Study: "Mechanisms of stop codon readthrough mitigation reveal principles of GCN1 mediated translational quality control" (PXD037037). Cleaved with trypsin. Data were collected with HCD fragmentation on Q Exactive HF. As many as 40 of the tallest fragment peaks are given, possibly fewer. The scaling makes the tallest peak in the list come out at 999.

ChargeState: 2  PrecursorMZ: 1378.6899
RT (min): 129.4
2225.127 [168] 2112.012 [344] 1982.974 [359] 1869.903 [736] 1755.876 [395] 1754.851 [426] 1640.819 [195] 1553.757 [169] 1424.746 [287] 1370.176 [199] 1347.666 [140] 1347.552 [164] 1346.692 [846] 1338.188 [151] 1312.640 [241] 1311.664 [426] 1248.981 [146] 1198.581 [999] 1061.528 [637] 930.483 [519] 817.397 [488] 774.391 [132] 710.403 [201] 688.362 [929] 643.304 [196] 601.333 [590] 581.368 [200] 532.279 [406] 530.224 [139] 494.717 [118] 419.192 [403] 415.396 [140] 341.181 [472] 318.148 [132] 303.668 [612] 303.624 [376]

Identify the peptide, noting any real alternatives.
* ITGM[Oxidation]LLEIDNSELLHMLESPESLR, confident, 99%

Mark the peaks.
318.148	int(GM[Oxidation]L)
419.192	b4
532.279	b5
601.333	y5
688.362	y6
710.403	b7-CH4SO
774.391	b7
817.397	y7
930.483	y8
1061.528	y9
1198.581	y10
1311.664	y11
1346.692	precursor-CH4SO^2
1370.176	precursor-NH3^2
1424.746	y12
1640.819	y14
1754.851	y15
1869.903	y16
1982.974	y17
2112.012	y18
2225.127	y19

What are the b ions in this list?
b4, b5 and b7.

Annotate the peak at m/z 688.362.
Peak m/z 688.362 -> y6: the last 6 residues (SPESLR), charge 1+.

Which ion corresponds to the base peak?
At m/z 1198.581 the ion is y10, which denotes the last 10 residues (HMLESPESLR), charge 1+.

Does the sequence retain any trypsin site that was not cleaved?
Missed sites: 0.